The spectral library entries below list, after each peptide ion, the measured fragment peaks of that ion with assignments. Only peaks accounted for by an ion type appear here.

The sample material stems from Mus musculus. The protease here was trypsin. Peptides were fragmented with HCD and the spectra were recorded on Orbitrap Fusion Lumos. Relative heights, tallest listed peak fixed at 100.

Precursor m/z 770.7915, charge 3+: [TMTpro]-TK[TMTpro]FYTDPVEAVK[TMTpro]
<pre>
[169.133] 5 (internal PV-CO)
[197.128] 4 (internal PV)
[305.215] 14 (intact tag)
[326.170] 5 (internal PVE)
[397.209] 5 (internal PVEA)
[406.263] 7 (b1)
[419.786] 7 (b2++)
[451.320] 53 (y1)
[493.320] 7 (b3++)
[550.389] 22 (y2)
[574.853] 15 (b4++)
[621.427] 27 (y3)
[625.377] 8 (b5++)
[673.882] 5 (b6-H2O++)
[682.890] 100 (b6++)
[731.415] 8 (b7++)
[732.458] 5 (y4-H2O)
[750.469] 21 (y4)
[780.950] 10 (b8++)
[845.472] 15 (b9++)
[849.534] 3 (y5)
[880.993] 11 (b10++)
[928.584] 3 (y6-H2O)
[930.531] 3 (b11++)
[946.591] 66 (y6)
[1061.610] 5 (y7)
[1148.702] 3 (b4)
[1162.659] 4 (y8)
[1364.773] 14 (b6)
</pre>
Chance of being right: 99%

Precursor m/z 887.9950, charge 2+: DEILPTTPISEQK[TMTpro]
<pre>
[101.071] 2 (imm Q)
[171.112] 3 (internal PT-CO)
[181.097] 14 (internal PT-H2O)
[183.149] 15 (internal LP-CO)
[199.108] 7 (internal PT)
[211.144] 7 (internal LP)
[217.082] 17 (a2)
[245.077] 100 (b2)
[282.145] 22 (internal PTT-H2O)
[294.182] 3 (internal LPT-H2O)
[298.176] 3 (internal PIS)
[300.156] 6 (internal PTT)
[305.215] 10 (intact tag)
[312.192] 4 (internal LPT)
[330.166] 8 (a3)
[358.161] 38 (b3)
[427.219] 3 (internal PISE)
[451.320] 37 (y1)
[471.246] 4 (b4)
[494.295] 2 (y6-H2O++)
[503.299] 18 (y6++)
[510.296] 2 (internal PTTPI)
[544.819] 5 (y7-H2O++)
[553.823] 5 (y7++)
[561.368] 2 (y2-H2O)
[562.353] 7 (y2-NH3)
[579.379] 24 (y2)
[652.874] 4 (y9++)
[708.421] 14 (y3)
[777.444] 5 (y4-H2O)
[795.454] 52 (y4)
[908.537] 5 (y5)
[987.576] 3 (y6-H2O)
[1005.591] 68 (y6)
[1106.638] 7 (y7)
[1207.687] 3 (y8)
[1286.729] 5 (y9-H2O)
[1304.738] 28 (y9)
</pre>
Chance of being right: 99%